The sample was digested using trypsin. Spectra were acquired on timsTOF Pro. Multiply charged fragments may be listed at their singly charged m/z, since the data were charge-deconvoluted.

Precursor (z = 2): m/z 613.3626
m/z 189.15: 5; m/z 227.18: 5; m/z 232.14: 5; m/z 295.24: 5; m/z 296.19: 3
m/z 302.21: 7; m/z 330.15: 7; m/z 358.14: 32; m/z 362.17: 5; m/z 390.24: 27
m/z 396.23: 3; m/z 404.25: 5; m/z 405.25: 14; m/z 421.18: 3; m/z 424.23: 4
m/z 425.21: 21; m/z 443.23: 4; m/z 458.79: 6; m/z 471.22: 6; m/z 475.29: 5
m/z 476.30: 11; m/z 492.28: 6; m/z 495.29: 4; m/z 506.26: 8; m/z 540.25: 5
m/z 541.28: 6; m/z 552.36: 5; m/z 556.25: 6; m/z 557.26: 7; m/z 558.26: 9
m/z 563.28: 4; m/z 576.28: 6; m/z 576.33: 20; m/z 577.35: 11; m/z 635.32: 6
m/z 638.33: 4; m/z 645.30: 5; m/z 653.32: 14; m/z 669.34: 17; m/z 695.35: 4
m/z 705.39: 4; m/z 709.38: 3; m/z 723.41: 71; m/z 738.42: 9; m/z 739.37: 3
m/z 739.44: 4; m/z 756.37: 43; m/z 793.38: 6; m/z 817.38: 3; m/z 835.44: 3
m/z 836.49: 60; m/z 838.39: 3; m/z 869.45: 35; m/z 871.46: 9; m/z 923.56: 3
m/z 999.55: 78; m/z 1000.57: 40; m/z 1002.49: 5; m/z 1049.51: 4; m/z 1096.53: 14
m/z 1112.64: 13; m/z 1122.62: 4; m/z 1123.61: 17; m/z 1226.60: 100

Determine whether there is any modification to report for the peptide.
Nope.

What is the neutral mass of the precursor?
With 1.00728 as the proton mass, (m/z − 1.00728) × 2 = 1224.711 Da.

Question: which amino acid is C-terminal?
The residue is lysine (K).

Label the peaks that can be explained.
999.55 -> y9; 723.41 -> y7; 836.49 -> y8; 390.24 -> b3; 576.33 -> y6; 1112.64 -> y10; 475.29 -> y5; 404.25 -> y4; 227.18 -> b2; 705.39 -> y7-H2O

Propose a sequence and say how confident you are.
LIYLFTAGLSK (99%)

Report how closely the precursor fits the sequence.
Error -0.9 ppm vs. calculated m/z 613.3632.

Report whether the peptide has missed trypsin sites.
The peptide contains none.

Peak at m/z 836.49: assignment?
It is y8 at m/z 836.49: the last 8 residues (LFTAGLSK), charge 1+.

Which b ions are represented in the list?
b2 and b3.